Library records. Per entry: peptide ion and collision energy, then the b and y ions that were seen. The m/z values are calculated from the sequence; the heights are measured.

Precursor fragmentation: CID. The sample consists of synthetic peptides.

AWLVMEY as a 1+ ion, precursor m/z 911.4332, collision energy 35
258.124  2 "b2+"
311.124  2 "y2+"
371.208  14 "b3+"
442.164  7 "y3+"
470.276  21 "b4+"
541.233  6 "y4+"
601.317  26 "b5+"
654.317  8 "y5+"
730.359  100 "b6+"

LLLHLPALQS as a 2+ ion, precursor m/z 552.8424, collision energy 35
227.175  1 "b2+"
234.108  6 "y2+"
347.193  3 "y3+"
379.750  2 "b7++"
418.230  3 "y4+"
436.292  10 "b8++"
439.758  5 "y8++"
477.318  3 "b4+"
496.300  4 "y9++"
500.321  100 "b9++"
515.282  10 "y5+"
590.402  8 "b5+"
758.492  5 "b7+"
765.425  1 "y7+"
871.576  19 "b8+"
878.509  4 "y8+"
999.635  1 "b9+"

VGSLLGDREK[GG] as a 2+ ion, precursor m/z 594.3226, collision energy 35
244.129  4 "b3+"
261.156  9 "y1+"
357.213  6 "b4+"
390.198  5 "y2+"
416.220  5 "y6++"
464.248  2 "b9++"
470.297  19 "b5+"
472.762  3 "y7++"
516.278  14 "y8++"
527.319  5 "b6+"
544.788  20 "y9++"
546.299  12 "y3+"
642.346  11 "b7+"
661.326  12 "y4+"
718.348  100 "y5+"
798.447  11 "b8+"
831.432  34 "y6+"
927.489  20 "b9+"
944.516  7 "y7+"
1031.548  1 "y8+"

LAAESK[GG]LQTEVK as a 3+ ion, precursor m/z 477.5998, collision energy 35
147.113  2 "y1+"
185.128  14 "b2+"
246.181  9 "y2+"
256.166  2 "b3+"
357.693  3 "b6++"
359.211  2 "y6++"
375.224  3 "y3+"
385.208  4 "b4+"
414.235  3 "b7++"
523.796  9 "y8++"
588.317  5 "y9++"
593.309  3 "b10++"
604.330  12 "y5+"
623.836  100 "y10++"
642.843  3 "b11++"
659.354  33 "y11++"
714.378  4 "b6+"
717.414  5 "y6+"
827.462  1 "b7+"

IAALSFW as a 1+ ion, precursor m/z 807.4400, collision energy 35
256.166  4 "b3+"
352.166  7 "y2+"
369.250  8 "b4+"
439.198  8 "y3+"
456.282  11 "b5+"
552.282  10 "y4+"
603.350  100 "b6+"
623.319  15 "y5+"

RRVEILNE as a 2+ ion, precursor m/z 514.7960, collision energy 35
262.103  12 "y2+"
271.164  26 "b4++"
313.210  6 "b2+"
327.706  10 "b5++"
375.187  2 "y3+"
384.248  29 "b6++"
412.278  6 "b3+"
441.269  100 "b7++"
488.271  6 "y4+"
541.320  8 "b4+"
654.405  4 "b5+"
767.489  5 "b6+"
872.484  9 "y7+"

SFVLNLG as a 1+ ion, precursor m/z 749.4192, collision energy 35
235.108  2 "b2+"
303.166  2 "y3+"
334.176  7 "b3+"
416.250  6 "y4+"
447.260  9 "b4+"
515.319  6 "y5+"
561.303  17 "b5+"
674.387  100 "b6+"

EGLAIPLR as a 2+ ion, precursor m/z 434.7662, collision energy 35
187.071  2 "b2+"
300.155  5 "b3+"
341.734  2 "y6++"
371.193  4 "b4+"
385.256  100 "y3+"
484.277  7 "b5+"
498.340  14 "y4+"
569.377  13 "y5+"

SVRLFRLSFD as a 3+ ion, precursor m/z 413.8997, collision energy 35
134.045  8 "y1+"
187.108  1 "b2+"
281.113  5 "y2+"
302.184  1 "b5++"
343.209  1 "b3+"
368.145  2 "y3+"
380.235  5 "b6++"
392.703  1 "y6++"
436.777  4 "b7++"
480.293  25 "b8++"
481.229  3 "y4+"
527.296  9 "y8++"
553.827  100 "b9++"

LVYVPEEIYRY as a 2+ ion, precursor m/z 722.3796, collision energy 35
213.160  3 "b2+"
338.182  3 "y2+"
376.223  29 "b3+"
475.292  24 "b4+"
485.237  14 "y7++"
501.246  5 "y3+"
534.772  3 "y8++"
614.330  2 "y4+"
616.303  6 "y9++"
631.843  23 "b10++"
743.372  2 "y5+"
872.415  1 "y6+"
943.513  3 "b8+"
969.468  100 "y7+"
1068.536  9 "y8+"
1106.577  2 "b9+"
1231.599  16 "y9+"

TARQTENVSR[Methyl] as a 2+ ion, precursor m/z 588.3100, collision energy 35
189.135  53 "y1+"
276.167  12 "y2+"
279.653  4 "b5++"
309.664  3 "y5++"
329.193  52 "b3+"
344.175  2 "b6++"
360.188  6 "y6++"
375.235  5 "y3+"
401.196  5 "b7++"
450.730  18 "b8++"
457.252  26 "b4+"
489.278  96 "y4+"
494.246  9 "b9++"
502.268  33 "y8++"
537.786  13 "y9++"
558.299  29 "b5+"
618.321  29 "y5+"
687.342  59 "b6+"
719.368  61 "y6+"
801.385  29 "b7+"
847.427  100 "y7+"
900.453  47 "b8+"
987.485  99 "b9+"

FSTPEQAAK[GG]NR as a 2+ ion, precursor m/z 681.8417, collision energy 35
289.162  5 "y2+"
514.268  100 "y8++"
531.300  10 "y3+"
537.764  1 "b9++"
562.251  2 "b5+"
564.791  42 "y9++"
602.337  14 "y4+"
608.307  4 "y10++"
673.374  30 "y5+"
761.346  1 "b7+"
801.433  14 "y6+"
930.475  2 "y7+"
1027.528  25 "y8+"
1074.521  4 "b9+"
1128.576  1 "y9+"
1188.564  2 "b10+"